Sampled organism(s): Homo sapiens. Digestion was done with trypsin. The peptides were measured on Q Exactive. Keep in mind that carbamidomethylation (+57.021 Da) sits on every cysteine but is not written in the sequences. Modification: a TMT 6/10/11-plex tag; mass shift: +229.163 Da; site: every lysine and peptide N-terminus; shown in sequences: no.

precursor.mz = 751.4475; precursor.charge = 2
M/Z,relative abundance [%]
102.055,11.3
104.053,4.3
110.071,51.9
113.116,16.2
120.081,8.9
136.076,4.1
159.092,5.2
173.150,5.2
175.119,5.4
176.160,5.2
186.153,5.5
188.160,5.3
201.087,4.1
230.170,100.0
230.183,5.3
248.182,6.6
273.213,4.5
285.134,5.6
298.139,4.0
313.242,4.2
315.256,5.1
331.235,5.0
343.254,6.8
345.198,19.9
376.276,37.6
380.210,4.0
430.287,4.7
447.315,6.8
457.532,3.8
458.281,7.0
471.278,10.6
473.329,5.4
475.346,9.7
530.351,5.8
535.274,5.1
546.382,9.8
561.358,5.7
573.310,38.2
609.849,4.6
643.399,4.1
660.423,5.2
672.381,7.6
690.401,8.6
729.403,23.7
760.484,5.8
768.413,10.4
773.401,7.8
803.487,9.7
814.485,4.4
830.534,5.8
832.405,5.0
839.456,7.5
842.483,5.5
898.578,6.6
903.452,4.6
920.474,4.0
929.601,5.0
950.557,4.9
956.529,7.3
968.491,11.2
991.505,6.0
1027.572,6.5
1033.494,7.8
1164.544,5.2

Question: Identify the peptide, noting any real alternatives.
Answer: DLDVGINAVK
Confidence in the match: 0.90

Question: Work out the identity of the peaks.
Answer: 230.170 whole tag, 345.198 b1, 376.276 y1, 430.287 a2, 458.281 b2, 475.346 y2, 546.382 y3, 573.310 b3, 643.399 y4-NH3, 660.423 y4, 672.381 b4, 729.403 b5, 814.485 a6, 830.534 y6, 842.483 b6, 929.601 y7, 956.529 b7, 1027.572 b8

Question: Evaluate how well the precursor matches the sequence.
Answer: With a calculated m/z of 751.4531, the error comes to -7.5 ppm.

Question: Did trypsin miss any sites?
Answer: Missed sites: 0.

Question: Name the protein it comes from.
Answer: Protocadherin beta-11 (PCDHB11, Q9Y5F2), residues 159 to 168; the same sequence is also encoded elsewhere (other genes: 1).

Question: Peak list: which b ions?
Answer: b1, b2, b3, b4, b5, b6, b7 and b8.